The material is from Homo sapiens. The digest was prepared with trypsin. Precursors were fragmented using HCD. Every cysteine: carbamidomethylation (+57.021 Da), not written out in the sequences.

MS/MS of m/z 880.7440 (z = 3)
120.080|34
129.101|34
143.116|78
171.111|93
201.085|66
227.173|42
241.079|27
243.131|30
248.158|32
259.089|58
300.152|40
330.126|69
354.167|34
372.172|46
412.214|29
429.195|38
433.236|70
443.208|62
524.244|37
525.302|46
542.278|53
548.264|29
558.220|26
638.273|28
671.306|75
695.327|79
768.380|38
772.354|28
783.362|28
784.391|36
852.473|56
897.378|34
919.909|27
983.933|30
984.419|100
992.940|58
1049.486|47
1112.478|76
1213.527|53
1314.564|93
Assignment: VAEELIFGTDHITTGASSDFDNATK isolated at M+1 90%
Modified residues: none; Molecular formula: C114H175N29O43; Matched intensity: 75%; Cleavages seen: 14 of 24; Species: Homo sapiens; Neutral mass: 2639.210 Da (M+1 peak)
Annotation:
mz,ion
984.419,y9
171.111,b2
1314.564,y13
695.327,y6
143.116,a2
1112.478,y11
433.236,y4
330.126,AEE internal
201.085,AE internal
443.208,AEEL internal
259.089,EE internal
992.940,y19++
542.278,b5
1213.527,y12
1049.486,y20++
372.172,EEL internal
227.173,LI internal
300.152,b3
429.195,b4
120.080,Imm-F
897.378,y8
129.101,y1-H2O
248.158,y2
243.131,EL internal
983.933,y19-H2O++
548.264,y5
241.079,EE-H2O internal